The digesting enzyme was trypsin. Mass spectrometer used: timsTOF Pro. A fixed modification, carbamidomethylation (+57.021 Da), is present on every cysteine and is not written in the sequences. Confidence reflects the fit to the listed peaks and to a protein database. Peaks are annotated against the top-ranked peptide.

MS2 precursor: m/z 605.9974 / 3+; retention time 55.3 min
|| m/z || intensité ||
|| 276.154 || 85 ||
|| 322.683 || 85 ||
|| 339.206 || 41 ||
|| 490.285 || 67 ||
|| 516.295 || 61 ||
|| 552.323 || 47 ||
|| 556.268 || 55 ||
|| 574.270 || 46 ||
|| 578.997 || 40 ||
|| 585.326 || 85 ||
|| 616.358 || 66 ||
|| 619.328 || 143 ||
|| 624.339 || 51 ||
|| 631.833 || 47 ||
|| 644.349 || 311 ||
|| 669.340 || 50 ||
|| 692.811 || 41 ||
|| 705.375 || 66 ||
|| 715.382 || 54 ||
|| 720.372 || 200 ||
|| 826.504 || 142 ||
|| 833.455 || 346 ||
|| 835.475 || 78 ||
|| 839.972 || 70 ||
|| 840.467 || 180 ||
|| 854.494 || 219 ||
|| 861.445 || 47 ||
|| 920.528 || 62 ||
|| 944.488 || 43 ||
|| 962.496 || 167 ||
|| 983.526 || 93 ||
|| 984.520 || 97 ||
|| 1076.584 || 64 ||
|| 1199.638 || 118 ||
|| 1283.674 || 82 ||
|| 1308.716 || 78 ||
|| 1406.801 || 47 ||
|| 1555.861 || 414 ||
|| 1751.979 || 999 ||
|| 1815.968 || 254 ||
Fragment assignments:
y2 +EK	276.15
y4 +TL	490.29
y5 +E	619.33
y6 +T	720.37
y7 +L	833.46
y8 +E	962.50
y13	1555.86
b4	516.30
b5 +Q	644.35
b5++	322.68
b7 +PL	854.49
b8 +E	983.53
y8-H2O	944.49
y11-NH3	1283.67
b12-H2O++	705.38
a5	616.36
p	1815.97
Putative peptide: M[+15.9949]IVRQPLELTETLEK
Estimated probability: 0.99
Modifications: oxidation on M1 | Monoisotopic mass: 1814.9812 Da | Mass error: -5.9 ppm | Intensity explained: 52% | Cleavages seen: 9 of 14 | Measured neutral mass: 1814.970 Da | Order not fixed by the main ion series: M1-I2, V3-R4, P6-L7, T12-L13, E14-K15